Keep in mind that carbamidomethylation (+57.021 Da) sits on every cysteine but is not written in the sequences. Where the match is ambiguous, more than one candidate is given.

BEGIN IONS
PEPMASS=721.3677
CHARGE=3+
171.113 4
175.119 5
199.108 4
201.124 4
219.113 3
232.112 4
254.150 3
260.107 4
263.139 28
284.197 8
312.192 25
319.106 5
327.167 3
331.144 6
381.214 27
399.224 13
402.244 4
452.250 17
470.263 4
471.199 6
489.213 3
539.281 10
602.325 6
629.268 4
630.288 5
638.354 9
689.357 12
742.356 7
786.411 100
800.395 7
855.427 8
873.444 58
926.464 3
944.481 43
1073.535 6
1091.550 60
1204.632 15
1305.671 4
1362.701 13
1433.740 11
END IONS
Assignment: [Formyl]-GLLSACVAGTIFASPSAEQVR
Confidence in the match: 65%
Next best: GLLS[Formyl]ACVAGTIFASPSAEQVR - 15%
These differ only in where the modification sits.
Precursor neutral mass: 2161.081 Da
Assignments (top candidate): a2 = 171.113; y1 = 175.119; b2 = 199.108; int. LS = 201.124; int. FA = 219.113; int. CV-CO = 232.112; int. CV = 260.107; a3 = 284.197; b3 = 312.192; int. SAC = 319.106; int. ACV = 331.144; b4-H2O = 381.214; b4 = 399.224; y3 = 402.244; b5-H2O = 452.250; b5 = 470.263; y5 = 602.325; b6 = 630.288; y6 = 689.357; y7 = 786.411; b8 = 800.395; y8-H2O = 855.427; y8 = 873.444; y9-H2O = 926.464; y9 = 944.481; y10-H2O = 1073.535; y10 = 1091.550; y11 = 1204.632; y12 = 1305.671; y13 = 1362.701; y14 = 1433.740

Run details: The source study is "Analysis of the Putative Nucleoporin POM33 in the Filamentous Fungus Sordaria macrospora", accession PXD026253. Sample from Sordaria macrospora. Digested with trypsin. Measurements were performed with Q Exactive HF as the instrument. Processing: isotope clusters collapsed and converted to charge 1; other peaks left as measured.